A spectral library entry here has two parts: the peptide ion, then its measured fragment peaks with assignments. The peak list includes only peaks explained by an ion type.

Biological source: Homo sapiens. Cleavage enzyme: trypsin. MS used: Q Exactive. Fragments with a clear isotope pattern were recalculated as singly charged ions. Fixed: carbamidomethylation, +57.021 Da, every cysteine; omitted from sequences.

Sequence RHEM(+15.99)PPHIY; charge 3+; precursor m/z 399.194
102.055 9 Imm-E
110.071 31 Imm-H
112.087 4 Imm-R-NH3
136.075 36 Imm-Y
147.587 8 b2^2+
182.080 15 y1
212.108 15 b3^2+
285.626 6 b4^2+
294.167 6 b2
423.208 19 b3
432.221 3 y3
506.244 10 b4-CH4SO
529.274 7 y4
570.242 38 b4
626.328 17 y5
667.296 11 b5
837.407 23 b7-CH4SO
873.411 100 a7
901.405 49 b7
Posterior probability: 0.99

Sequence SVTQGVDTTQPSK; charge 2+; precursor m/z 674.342
101.071 6 Imm-Q
129.102 7 y1-H2O
147.112 7 y1
159.112 53 a2
185.091 3 int. PS
186.086 3 int. QG
187.107 37 b2
202.117 2 int. TQ-CO
212.102 5 int. TQ-H2O
230.113 21 int. TQ
234.144 3 y2
331.197 20 y3
398.200 3 b4-H2O
441.243 3 y4-H2O
442.227 5 y4-NH3
455.221 5 b5-H2O
456.212 2 b5-NH3
459.251 3 y4
473.231 4 b5
560.299 3 y5
572.288 3 y11-H2O^2+
572.780 4 y11-NH3^2+
581.289 4 y11^2+
661.348 6 y6
776.375 19 y7
875.440 11 y8
932.464 100 y9
1042.507 19 y10-H2O
1043.491 14 y10-NH3
1060.516 11 y10
1161.571 28 y11
Posterior probability: 0.99